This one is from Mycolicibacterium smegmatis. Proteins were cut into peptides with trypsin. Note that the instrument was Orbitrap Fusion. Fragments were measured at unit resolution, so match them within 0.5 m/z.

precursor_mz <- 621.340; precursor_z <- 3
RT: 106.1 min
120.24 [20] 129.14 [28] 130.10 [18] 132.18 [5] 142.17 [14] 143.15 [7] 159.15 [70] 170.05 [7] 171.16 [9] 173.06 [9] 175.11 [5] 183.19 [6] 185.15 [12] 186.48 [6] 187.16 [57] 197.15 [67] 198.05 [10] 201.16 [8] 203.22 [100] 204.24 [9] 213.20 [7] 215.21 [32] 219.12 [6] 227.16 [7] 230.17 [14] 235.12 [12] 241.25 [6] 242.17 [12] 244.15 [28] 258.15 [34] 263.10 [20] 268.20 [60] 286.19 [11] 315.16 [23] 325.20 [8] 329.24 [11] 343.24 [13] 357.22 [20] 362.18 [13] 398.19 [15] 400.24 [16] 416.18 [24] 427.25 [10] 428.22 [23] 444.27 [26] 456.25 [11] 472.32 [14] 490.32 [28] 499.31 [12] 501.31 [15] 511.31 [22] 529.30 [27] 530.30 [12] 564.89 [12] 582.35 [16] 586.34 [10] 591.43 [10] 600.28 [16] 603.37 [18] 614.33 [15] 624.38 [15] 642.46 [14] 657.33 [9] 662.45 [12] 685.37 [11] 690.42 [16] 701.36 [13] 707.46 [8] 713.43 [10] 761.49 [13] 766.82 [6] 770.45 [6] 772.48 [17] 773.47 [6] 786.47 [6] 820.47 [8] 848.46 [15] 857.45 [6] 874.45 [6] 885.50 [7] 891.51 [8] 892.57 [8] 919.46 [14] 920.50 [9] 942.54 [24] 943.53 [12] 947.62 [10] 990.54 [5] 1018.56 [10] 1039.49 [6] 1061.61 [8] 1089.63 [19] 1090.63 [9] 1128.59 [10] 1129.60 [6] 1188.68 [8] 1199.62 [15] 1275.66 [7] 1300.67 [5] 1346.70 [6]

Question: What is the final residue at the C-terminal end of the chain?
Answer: A (alanine).

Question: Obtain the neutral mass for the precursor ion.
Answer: In daltons, 1860.998, from (m/z − 1.00728) × 3.

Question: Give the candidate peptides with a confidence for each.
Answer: ITAWGLAGEASLKDFVLA
Match confidence: very high, 99%

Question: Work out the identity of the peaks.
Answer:
- 120.24: imm. F
- 159.15: imm. W
- 185.15: y2-H2O
- 187.16: a2
- 197.15: b2-H2O
- 203.22: y2
- 215.21: b2
- 258.15: a3
- 268.20: b3-H2O
- 286.19: b3
- 472.32: b4
- 511.31: b5-H2O
- 529.30: b5 or b11²⁺
- 624.38: b6-H2O
- 642.46: b6
- 707.46: b14²⁺
- 713.43: b7
- 770.45: b8
- 1039.49: b11-H2O

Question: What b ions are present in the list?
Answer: b2, b3, b4, b6, b7, b8 and b14.

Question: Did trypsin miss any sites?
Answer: The missed-cleavage count is 1, with no cut after K13.

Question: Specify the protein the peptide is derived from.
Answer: Acyl-acyl-carrier protein desaturase DesA2 (desA2, I7GF12), residues 258 to 275.

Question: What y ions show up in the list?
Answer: y2.